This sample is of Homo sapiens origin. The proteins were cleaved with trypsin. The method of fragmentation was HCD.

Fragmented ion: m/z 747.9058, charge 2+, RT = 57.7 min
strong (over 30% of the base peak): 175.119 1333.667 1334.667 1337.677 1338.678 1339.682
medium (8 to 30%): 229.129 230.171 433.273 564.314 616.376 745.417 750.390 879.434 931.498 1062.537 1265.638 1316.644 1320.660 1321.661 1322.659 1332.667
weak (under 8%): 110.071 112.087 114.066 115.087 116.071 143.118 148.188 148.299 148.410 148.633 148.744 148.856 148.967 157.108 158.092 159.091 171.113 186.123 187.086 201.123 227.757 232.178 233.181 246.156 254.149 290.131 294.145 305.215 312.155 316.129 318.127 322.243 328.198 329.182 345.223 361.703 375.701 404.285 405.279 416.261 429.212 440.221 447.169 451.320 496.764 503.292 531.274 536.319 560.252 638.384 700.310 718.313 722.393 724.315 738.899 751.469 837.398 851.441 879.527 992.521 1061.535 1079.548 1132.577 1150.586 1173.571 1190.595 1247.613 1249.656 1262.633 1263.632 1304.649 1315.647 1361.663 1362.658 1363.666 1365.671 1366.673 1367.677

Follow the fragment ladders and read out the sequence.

The neutral mass of the precursor (m/z 747.9058, 2+) is 1493.797 Da.

y ladder from the C-terminus, baseline water + proton = 19.018:
y1 175.119: +156.101 = R
y2 246.156: +71.037 = A
y3 345.223: +99.067 = V
y4 416.261: +71.038 = A
y5 503.292: +87.031 = S
y6 616.376: +113.084 = L/I
y7 745.417: +129.041 = E
y8 931.498: +186.081 = W
y9 1062.537: +131.039 = M
From the last y ion to the whole peptide (MH+): 432.27 = Q with the terminal +304.21

b series, read from the N-terminus, beginning at a proton (1.007):
b1 433.273: +432.266 = Q with the terminal +304.21
b2 564.314: +131.041 = M
b3 750.390: +186.076 = W
b4 879.434: +129.044 = E
b5 992.521: +113.087 = L/I
b6 1079.548: +87.027 = S
b7 1150.586: +71.038 = A
b8 1249.656: +99.070 = V
Mass difference, last b ion to MH+ minus H2O: 227.14 = a gap, perhaps A + R, or L/I + N, or Q + V

The peptide that matches is (+304.21)-QMWELSAVAR, with a calculated mass of 1493.799 Da. The steps do not tell L from I, so the letters chosen there are not shown by the ladders.

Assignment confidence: 0.99
Peak labels:
175.119  y1 +R
246.156  y2 +A
345.223  y3 +V
416.261  y4 +A
503.292  y5 +S
616.376  y6 +L
745.417  y7 +E
931.498  y8 +W
1062.537  y9 +M
433.273  b1 +(+304.21)-Q
564.314  b2 +M
750.390  b3 +W
879.434  b4 +E
992.521  b5 +L
1079.548  b6 +S
1150.586  b7 +A
1249.656  b8 +V
157.108  y1-H2O
158.092  y1-NH3
229.129  y2-NH3
328.198  y3-NH3
1061.535  b6-H2O
1132.577  b7-H2O
405.279  a1
536.319  a2
722.393  a3
851.441  a4
738.899  precursor-H2O^2+
329.182  int SAVA
429.212  int WEL
447.169  int MWE
560.252  int MWEL
112.087  Imm-R-NH3
159.091  Imm-W
305.215  tag ion